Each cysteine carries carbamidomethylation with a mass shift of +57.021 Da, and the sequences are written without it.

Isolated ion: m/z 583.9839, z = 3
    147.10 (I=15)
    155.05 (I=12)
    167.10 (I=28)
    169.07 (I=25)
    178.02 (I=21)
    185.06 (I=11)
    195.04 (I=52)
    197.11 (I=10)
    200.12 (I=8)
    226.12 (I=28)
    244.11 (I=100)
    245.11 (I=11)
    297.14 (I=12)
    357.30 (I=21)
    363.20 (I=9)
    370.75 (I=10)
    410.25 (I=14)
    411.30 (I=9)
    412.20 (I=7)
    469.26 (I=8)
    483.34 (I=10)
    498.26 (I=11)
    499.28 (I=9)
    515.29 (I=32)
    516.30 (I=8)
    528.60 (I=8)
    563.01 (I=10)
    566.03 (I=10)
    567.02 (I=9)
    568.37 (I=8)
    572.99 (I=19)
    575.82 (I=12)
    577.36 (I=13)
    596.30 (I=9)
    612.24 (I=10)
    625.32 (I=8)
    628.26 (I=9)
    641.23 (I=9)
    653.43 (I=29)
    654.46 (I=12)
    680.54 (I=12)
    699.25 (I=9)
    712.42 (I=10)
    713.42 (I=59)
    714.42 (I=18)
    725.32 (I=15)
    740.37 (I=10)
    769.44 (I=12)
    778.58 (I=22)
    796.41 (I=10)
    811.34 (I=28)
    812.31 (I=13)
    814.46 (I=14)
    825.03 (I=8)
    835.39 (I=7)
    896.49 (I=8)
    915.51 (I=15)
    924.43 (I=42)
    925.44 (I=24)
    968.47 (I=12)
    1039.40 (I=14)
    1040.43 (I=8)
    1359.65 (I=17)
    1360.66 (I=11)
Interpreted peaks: none made
First choice: unidentified

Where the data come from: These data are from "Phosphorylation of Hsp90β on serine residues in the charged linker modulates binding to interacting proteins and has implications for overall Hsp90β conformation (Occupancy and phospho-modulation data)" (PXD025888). The biological material was derived from Homo sapiens. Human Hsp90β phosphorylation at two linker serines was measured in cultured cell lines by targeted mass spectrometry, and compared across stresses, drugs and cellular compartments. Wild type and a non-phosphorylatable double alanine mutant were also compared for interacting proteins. The mass spectrometer used for acquisition was Orbitrap Fusion. Fragments were measured at unit resolution, so match them within 0.5 m/z.